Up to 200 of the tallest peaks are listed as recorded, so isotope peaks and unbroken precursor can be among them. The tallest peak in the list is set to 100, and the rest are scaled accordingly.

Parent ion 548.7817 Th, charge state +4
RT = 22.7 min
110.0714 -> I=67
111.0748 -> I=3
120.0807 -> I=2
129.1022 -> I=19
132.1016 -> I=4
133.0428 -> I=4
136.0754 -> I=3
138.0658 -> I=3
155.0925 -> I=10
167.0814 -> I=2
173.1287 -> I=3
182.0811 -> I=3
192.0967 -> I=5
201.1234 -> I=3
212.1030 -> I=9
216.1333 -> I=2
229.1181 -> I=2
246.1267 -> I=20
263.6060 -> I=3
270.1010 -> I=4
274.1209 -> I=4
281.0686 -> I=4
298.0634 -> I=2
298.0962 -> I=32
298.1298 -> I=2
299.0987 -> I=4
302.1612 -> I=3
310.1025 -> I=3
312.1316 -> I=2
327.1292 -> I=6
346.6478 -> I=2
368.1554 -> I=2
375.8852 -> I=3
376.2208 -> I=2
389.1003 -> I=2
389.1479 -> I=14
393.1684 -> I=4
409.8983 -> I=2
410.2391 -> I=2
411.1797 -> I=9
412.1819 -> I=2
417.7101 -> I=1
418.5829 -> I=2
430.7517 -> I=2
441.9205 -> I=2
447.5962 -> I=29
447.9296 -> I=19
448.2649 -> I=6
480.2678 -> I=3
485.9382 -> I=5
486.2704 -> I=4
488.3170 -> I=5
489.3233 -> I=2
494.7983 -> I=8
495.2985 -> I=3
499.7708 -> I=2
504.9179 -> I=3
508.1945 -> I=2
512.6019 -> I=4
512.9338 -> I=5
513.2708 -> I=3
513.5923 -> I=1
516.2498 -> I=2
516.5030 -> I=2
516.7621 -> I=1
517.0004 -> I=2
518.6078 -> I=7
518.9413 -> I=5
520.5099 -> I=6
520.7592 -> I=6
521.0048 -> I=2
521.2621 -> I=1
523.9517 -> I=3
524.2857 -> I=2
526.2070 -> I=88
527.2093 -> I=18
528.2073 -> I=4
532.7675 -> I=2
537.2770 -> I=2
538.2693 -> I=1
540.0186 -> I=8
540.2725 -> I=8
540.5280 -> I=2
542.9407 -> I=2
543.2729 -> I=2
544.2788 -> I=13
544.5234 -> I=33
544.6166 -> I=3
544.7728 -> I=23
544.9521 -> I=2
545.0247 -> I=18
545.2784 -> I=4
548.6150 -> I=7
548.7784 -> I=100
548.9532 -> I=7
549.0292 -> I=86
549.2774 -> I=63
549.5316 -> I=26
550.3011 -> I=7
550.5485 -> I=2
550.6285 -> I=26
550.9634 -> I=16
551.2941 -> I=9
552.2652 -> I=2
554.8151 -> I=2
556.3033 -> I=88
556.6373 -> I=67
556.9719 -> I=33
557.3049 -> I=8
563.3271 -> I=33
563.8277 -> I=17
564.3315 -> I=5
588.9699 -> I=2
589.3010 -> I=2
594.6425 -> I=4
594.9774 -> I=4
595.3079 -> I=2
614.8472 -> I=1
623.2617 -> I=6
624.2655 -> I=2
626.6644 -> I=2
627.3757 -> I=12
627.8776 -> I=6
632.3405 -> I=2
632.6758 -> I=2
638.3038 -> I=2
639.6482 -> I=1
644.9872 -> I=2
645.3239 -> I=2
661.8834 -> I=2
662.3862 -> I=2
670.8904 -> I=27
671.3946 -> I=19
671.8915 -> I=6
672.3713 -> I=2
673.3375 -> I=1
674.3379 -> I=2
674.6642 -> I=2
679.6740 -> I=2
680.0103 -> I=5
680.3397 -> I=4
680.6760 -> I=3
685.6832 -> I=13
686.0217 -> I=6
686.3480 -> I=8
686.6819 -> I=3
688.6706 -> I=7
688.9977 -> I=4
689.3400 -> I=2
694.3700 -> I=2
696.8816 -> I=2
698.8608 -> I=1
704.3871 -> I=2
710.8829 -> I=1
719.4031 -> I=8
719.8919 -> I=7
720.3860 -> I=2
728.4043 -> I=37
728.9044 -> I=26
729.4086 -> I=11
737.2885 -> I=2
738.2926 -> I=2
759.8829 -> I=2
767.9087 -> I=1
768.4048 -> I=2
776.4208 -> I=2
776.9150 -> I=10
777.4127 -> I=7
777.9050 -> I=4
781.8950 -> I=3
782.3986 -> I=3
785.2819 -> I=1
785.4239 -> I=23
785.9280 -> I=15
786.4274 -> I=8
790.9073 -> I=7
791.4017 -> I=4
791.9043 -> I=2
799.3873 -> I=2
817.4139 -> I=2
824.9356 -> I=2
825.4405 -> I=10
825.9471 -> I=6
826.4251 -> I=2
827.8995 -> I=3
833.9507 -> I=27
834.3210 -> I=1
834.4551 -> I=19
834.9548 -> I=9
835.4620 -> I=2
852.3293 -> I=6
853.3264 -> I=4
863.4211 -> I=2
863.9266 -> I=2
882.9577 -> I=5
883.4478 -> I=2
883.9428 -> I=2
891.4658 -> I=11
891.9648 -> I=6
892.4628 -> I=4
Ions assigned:
  132.1016 y1 +L
  488.3170 y4 +RSI
  704.3871 y6 +TD
  430.7517 y7++ +R
  494.7983 y8++ +K
  563.3271 y9++ +H
  375.8852 y9+++
  627.3757 y10++ +K
  418.5829 y10+++
  670.8904 y11++ +S
  447.5962 y11+++
  728.4043 y12++ +D
  485.9382 y12+++
  785.4239 y13++ +N
  523.9517 y13+++
  833.9507 y14++ +P
  556.3033 y14+++
  891.4658 y15++ +D
  594.6425 y15+++
  632.3405 y16+++ +I
  685.6832 y17+++ +C[Carbamidomethyl]
  298.0962 b2 +HC[Carbamidomethyl]
  411.1797 b3 +I
  526.2070 b4 +D
  263.6060 b4++
  623.2617 b5 +P
  312.1316 b5++
  852.3293 b7 +ND
  554.8151 y9-NH3++
  661.8834 y11-H2O++
  719.4031 y12-H2O++
  719.8919 y12-NH3++
  776.4208 y13-H2O++
  776.9150 y13-NH3++
  825.4405 y14-NH3++
  882.9577 y15-NH3++
  393.1684 b3-H2O
  508.1945 b4-H2O
  834.3210 b7-H2O
  270.1010 a2
  544.2788 parent-H2O++++
  544.5234 parent-NH3++++
  548.7784 parent++++
  173.1287 SI-CO internal
  201.1234 SI internal
  212.1030 PN internal
  216.1333 SK internal
  229.1181 ID internal
  246.1267 C[Carbamidomethyl]I-CO internal
  274.1209 C[Carbamidomethyl]I internal
  327.1292 DPN internal
  389.1479 C[Carbamidomethyl]ID internal
  110.0714 imm H
  133.0428 imm C(cam)
  111.0748 imm H 13C
  299.0987 b2 13C
  376.2208 y9+++ 13C
  412.1819 b3 13C
  447.9296 y11+++ 13C
  448.2649 y11+++ 13C2
  486.2704 y12+++ 13C
  489.3233 y4 13C
  495.2985 y8++ 13C
  524.2857 y13+++ 13C
  527.2093 b4 13C
  544.7728 parent-NH3++++ 13C
  545.0247 parent-NH3++++ 13C2
  545.2784 parent-NH3++++ 13C3
  549.0292 parent++++ 13C
  549.2774 parent++++ 13C2
  549.5316 parent++++ 13C3
  556.6373 y14+++ 13C
  556.9719 y14+++ 13C2
  557.3049 y14+++ 13C3
  563.8277 y9++ 13C
  564.3315 y9++ 13C2
  594.9774 y15+++ 13C
  595.3079 y15+++ 13C2
  624.2655 b5 13C
  627.8776 y10++ 13C
  632.6758 y16+++ 13C
  662.3862 y11-H2O++ 13C
  671.3946 y11++ 13C
  671.8915 y11++ 13C2
  686.0217 y17+++ 13C
  728.9044 y12++ 13C
  729.4086 y12++ 13C2
  777.4127 y13-NH3++ 13C
  785.9280 y13++ 13C
  786.4274 y13++ 13C2
  825.9471 y14-NH3++ 13C
  834.4551 y14++ 13C
  834.9548 y14++ 13C2
  835.4620 y14++ 13C3
  853.3264 b7 13C
  891.9648 y15++ 13C
  892.4628 y15++ 13C2
Best match: HC[Carbamidomethyl]IDPNDSKHKRTDRSIL (0.99)
Elemental formula: C90H150N32O30S | Mass error: +2.8 ppm | From protein: Prostaglandin E synthase 3 (PTGES3, Q15185) | Precursor neutral mass: 2191.098 Da

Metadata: Sample: Homo sapiens. Protein cleavage by chymotrypsin. Acquired on Q Exactive Plus with HCD.